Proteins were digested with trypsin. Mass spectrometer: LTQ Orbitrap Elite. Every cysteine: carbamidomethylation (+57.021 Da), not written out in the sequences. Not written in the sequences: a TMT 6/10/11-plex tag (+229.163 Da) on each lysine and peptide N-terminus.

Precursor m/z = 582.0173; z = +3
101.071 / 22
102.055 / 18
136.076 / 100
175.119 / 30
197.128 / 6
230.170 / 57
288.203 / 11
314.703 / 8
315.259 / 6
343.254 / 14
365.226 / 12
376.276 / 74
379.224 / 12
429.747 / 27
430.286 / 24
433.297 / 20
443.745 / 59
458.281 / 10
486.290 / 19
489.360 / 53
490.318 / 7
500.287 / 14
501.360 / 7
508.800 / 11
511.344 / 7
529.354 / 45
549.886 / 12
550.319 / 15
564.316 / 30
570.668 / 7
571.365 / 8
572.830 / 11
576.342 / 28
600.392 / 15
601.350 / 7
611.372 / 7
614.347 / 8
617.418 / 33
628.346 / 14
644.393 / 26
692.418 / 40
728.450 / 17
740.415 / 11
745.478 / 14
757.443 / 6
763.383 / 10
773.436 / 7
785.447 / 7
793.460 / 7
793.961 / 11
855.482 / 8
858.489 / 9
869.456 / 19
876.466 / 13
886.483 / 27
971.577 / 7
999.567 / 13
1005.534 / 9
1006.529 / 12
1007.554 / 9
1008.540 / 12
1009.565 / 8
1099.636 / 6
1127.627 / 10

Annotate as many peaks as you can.
101.07: immonium Q
102.06: immonium E
230.17: whole tag
314.70: b3^2
376.28: y1
379.22: b4^2
443.75: b5^2
489.36: y2
500.29: b6^2
550.32: y7-NH3^2
564.32: b7^2
576.34: parent-NH3^3
611.37: b3-NH3
614.35: y8-H2O^2
617.42: y3
628.35: b8^2
728.45: y4-NH3
740.42: b4-NH3
745.48: y4
757.44: b4
858.49: a5
869.46: b5-NH3
886.48: b5
971.58: a6
999.57: b6
1099.64: a7
1127.63: b7

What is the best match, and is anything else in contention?
RLEEELQQLK
Assignment confidence: 0.99
Runners-up: none in contention

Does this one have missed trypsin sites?
Total missed: 1 (after R1).

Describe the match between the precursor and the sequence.
Since the calculated m/z is 582.0172, the error works out to +0.3 ppm.